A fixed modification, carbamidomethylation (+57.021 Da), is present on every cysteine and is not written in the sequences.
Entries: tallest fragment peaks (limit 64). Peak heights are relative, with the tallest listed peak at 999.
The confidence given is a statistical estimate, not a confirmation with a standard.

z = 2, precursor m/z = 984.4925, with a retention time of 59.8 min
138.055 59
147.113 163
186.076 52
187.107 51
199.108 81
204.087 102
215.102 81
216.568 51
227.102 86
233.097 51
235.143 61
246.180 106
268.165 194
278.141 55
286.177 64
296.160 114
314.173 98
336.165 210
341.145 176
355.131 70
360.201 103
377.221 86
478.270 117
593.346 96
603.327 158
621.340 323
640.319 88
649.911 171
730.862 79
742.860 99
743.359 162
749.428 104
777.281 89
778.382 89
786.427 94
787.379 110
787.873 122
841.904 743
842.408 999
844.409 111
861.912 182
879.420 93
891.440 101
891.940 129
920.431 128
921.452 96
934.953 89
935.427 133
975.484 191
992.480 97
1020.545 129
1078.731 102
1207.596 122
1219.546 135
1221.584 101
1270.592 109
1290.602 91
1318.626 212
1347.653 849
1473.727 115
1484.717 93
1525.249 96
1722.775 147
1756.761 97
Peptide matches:
1. VSVPTHPDDVGDASLTMVK, firm, 99%
Molecular formula: C84H138N22O30S
Matched intensity: 65%
Source protein: Versican core protein (Vcan, Q62059)
Species: Mus musculus
Order not shown by the fragments: P4-T5, P7-D9, V10-D12, S14-L15
Peak annotations:
y1: 147.113
b2: 187.107
internal PT: 199.108
internal DV: 215.102
internal TM: 233.097
y2: 246.180
b3-H2O: 268.165
b3: 286.177
internal PTH: 336.165
y3-NH3: 360.201
y3: 377.221
y4: 478.270
b6-H2O: 603.327
b6: 621.340
y14²⁺: 742.860
y14²⁺ 13C: 743.359
y7: 749.428
b16-H2O²⁺: 787.379
y16²⁺: 841.904
y16²⁺ 13C: 842.408
b17²⁺: 861.912
y17²⁺: 891.440
y17²⁺ 13C: 891.940
y18²⁺: 934.953
parent-H2O²⁺: 975.484
y10: 1020.545
b12: 1219.546
b13: 1290.602
y13: 1347.653
y14: 1484.717
b17: 1722.775

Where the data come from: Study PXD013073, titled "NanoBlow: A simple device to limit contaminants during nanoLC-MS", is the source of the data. The sample originates from Mus musculus. Sample conditions: material: brain tryptic digest; dose: 100 ng peptide injected. Digest: trypsin. Acquisition: HCD on Q Exactive.